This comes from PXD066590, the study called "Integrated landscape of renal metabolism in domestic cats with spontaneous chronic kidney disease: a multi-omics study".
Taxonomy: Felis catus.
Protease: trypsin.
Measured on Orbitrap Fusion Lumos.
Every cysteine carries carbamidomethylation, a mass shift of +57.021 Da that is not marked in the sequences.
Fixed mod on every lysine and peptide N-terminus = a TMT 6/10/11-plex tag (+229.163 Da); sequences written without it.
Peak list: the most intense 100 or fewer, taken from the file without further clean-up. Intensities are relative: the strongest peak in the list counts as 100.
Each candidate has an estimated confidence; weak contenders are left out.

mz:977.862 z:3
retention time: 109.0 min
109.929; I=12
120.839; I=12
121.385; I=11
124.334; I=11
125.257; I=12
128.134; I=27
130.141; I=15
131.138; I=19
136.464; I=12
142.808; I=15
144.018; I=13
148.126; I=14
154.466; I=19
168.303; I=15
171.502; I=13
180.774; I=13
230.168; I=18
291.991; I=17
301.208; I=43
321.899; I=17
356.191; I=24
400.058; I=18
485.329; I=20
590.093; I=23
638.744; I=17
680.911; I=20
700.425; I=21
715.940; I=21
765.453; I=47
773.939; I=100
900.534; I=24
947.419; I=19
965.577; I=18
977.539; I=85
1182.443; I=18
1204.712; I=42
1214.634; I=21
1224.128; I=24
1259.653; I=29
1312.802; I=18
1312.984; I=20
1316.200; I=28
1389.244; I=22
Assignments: 128.134 tag reporter; 130.141 tag reporter; 131.138 tag reporter; 230.168 tag ion; 301.208 b1; 356.191 y3-NH3; 485.329 b3; 680.911 y13(2+); 700.425 b6; 773.939 y15(2+); 900.534 b8; 965.577 y9; 1204.712 y12; 1214.634 b24-H2O(2+); 1224.128 y25(2+); 1259.653 y26(2+); 1316.200 y27(2+)
Assignment: ALASGALSPSGEDGERPAAPPLATLPTR
How sure: 0.90
Modifications: only the fixed ones | Monoisotopic mass: 2930.5664 Da | Explained intensity: 49% | Protein: Myosin light chain kinase, smooth muscle (MYLK, A0ABI7XV90) | Protein positions: 390-417 | Species: Felis catus | Precursor neutral mass: 2930.564 Da